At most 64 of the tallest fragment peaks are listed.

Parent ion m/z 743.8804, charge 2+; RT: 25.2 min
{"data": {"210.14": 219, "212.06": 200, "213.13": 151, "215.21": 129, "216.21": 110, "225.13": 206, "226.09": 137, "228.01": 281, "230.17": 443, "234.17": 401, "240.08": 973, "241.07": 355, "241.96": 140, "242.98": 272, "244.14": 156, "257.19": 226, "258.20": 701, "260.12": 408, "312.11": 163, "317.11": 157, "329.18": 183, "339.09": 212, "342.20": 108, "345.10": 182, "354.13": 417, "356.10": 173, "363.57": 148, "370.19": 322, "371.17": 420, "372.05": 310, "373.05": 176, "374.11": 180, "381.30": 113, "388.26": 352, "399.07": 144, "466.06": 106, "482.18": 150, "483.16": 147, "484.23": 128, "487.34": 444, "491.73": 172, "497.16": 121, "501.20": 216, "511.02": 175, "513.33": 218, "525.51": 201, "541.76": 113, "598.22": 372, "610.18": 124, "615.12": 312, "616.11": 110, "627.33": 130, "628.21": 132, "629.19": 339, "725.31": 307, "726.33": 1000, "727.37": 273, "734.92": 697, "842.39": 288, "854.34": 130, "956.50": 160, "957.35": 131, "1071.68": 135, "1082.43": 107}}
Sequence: QEASDNVQQVQIK (confidence 0.99)
Explained intensity: 45% | Bonds covered: 8 of 12 | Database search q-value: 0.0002 | Protein match: Cyclic-di-AMP phosphodiesterase PgpH (pgpH, P46344) | Protein positions: 232-244 | Taxon: Bacillus subtilis | Precursor neutral mass: 1485.746 Da
Explained peaks:
ion	m/z
a2	230.17
b2-H2O	240.08
b2	258.20
y2	260.12
b3-NH3	312.11
b3	329.18
y3-H2O	370.19
y3	388.26
b4-NH3	399.07
y4	487.34
y5 or y11^2	615.12
b6-H2O	627.33
b6-NH3	628.21
b7-H2O or y6-NH3	726.33
p-H2O^2	734.92
y7	842.39
b8-H2O	854.34
y8	956.50
y9	1071.68
b10-NH3	1082.43

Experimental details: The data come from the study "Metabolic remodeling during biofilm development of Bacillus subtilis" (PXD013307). Sampled organism(s): Bacillus subtilis subsp. subtilis NCIB 3610 = ATCC 6051 = DSM 10. The sample: strain: NCIB 3610; material: pellicle biofilm cells; time: 32 h. The protease here was trypsin. Frag. method: HCD. Fragments were measured at unit resolution, so match them within 0.5 m/z.